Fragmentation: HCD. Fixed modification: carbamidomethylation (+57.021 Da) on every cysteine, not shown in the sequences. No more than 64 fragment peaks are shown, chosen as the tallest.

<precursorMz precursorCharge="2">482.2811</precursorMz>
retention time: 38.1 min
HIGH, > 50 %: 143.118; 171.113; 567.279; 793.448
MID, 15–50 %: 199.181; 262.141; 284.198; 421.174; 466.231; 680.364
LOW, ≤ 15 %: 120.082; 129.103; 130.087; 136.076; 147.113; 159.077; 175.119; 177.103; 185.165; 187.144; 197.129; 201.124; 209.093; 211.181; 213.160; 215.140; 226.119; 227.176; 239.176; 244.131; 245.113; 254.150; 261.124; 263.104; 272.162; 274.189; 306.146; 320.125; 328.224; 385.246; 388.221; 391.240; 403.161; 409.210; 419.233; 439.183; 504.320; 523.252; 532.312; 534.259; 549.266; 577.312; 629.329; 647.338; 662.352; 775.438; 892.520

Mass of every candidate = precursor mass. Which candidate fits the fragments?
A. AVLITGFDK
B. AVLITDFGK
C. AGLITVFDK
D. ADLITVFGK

Answer A: AVLITGFDK.

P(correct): 99%
Annotation: {"immonium F": 120.082, "y1-H2O": 129.103, "y1-NH3": 130.087, "a2": 143.118, "y1": 147.113, "int(TG)": 159.077, "b2": 171.113, "int(VL-CO)": 185.165, "int(IT-CO)": 187.144, "int(IT-H2O)": 197.129, "int(LI-CO)": 199.181, "int(VL)": 213.160, "int(IT)": 215.140, "int(LI)": 227.176, "y2-H2O": 244.131, "y2-NH3": 245.113, "int(ITG-H2O)": 254.150, "y2": 262.141, "int(FD)": 263.104, "int(ITG)": 272.162, "b3": 284.198, "int(TGF)": 306.146, "int(GFD)": 320.125, "int(LIT)": 328.224, "int(LITG)": 385.246, "y7-H2O^2+": 388.221, "y3": 409.210, "int(ITGF)": 419.233, "int(TGFD)": 421.174, "y4": 466.231, "y5-H2O": 549.266, "y5": 567.279, "y6-H2O": 662.352, "y6": 680.364, "y7-H2O": 775.438, "y7": 793.448, "y8": 892.520}